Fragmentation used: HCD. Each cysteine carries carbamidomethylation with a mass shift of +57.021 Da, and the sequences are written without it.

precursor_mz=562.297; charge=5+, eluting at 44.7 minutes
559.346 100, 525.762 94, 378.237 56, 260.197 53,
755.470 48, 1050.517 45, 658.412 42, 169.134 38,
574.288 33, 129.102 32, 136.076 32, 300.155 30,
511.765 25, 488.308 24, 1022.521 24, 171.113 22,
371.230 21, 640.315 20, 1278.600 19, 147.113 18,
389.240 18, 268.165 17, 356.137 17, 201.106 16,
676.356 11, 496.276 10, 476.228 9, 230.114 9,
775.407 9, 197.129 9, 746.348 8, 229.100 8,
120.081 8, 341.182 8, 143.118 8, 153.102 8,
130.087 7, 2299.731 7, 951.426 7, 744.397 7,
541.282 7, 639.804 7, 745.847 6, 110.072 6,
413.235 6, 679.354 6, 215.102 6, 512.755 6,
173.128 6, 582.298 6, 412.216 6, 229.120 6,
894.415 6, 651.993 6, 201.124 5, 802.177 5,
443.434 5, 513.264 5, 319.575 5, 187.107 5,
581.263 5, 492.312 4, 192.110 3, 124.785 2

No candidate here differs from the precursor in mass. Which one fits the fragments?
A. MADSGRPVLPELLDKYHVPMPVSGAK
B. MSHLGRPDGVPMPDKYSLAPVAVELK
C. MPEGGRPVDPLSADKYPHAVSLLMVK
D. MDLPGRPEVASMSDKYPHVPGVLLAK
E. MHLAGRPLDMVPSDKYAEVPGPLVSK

Answer: B
Matching the b and y ions to the spectrum gives 1 for A, 17 for B, 2 for C, 1 for D and 1 for E.

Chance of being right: 0.99
Explained peaks: {"immonium H": 110.07, "y1-H2O": 129.10, "y1-NH3": 130.09, "immonium Y": 136.08, "internal LG-CO": 143.12, "y1": 147.11, "internal VP-CO": 169.13, "internal LG": 171.11, "internal SL-CO": 173.13, "internal VP": 197.13, "internal PM-CO": 201.11, "internal SL": 201.12, "internal PM": 229.10, "internal VE": 229.12, "y2": 260.20, "internal APV": 268.17, "internal AVE": 300.16, "internal PDK": 341.18, "b3": 356.14, "y3-H2O": 371.23, "y7^2+": 378.24, "y3": 389.24, "b9^2+": 476.23, "y4": 488.31, "internal PVAVE": 496.28, "b10^2+": 525.76, "y5": 559.35, "b11^2+": 574.29, "b12^2+": 639.80, "y6": 658.41, "b14^2+": 745.85, "b14^2+ M+1": 746.35, "y7": 755.47, "b8": 894.42, "a10": 1022.52, "b10": 1050.52, "b12": 1278.60}